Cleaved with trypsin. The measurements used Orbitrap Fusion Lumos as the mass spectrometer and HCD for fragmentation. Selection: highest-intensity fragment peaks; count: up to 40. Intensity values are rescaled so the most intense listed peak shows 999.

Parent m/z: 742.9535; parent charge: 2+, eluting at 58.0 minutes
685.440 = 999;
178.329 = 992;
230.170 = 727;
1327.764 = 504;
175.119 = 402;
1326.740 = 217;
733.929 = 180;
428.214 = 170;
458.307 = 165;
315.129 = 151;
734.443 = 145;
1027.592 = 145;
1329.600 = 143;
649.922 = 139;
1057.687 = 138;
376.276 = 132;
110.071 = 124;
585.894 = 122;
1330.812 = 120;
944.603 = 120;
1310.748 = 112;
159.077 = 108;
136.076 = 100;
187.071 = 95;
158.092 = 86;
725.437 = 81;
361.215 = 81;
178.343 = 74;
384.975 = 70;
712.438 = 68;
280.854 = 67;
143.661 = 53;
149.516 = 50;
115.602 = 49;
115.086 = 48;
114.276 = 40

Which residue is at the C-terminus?
R = arginine.

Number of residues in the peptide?
It contains 11 residues.

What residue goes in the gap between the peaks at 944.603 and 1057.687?
The separation is 113.084, consistent with leucine or isoleucine (L/I) at residue mass 113.084.

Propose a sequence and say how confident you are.
DAQLIK[+229.1629]ELGLR
Match confidence: 0.99

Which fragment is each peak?
158.09 [y1-NH3], 159.08 [a2], 175.12 [y1], 187.07 [b2], 230.17 [cleaved tag], 315.13 [b3], 428.21 [b4], 458.31 [y4], 585.89 [y8++], 649.92 [y9++], 685.44 [y10++], 734.44 [parent-NH3++], 944.60 [y6], 1027.59 [b7], 1057.69 [y7]

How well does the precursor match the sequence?
Referenced to the computed m/z of 742.9535, the error is 0.0 ppm.

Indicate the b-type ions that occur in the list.
b2, b3, b4 and b7.

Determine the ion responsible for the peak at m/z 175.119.
The ion y1 gives the peak at m/z 175.119; it corresponds to the last residue (R), charge 1+.

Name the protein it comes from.
Persulfide dioxygenase ETHE1, mitochondrial (ETHE1, O95571), residues 61 to 71.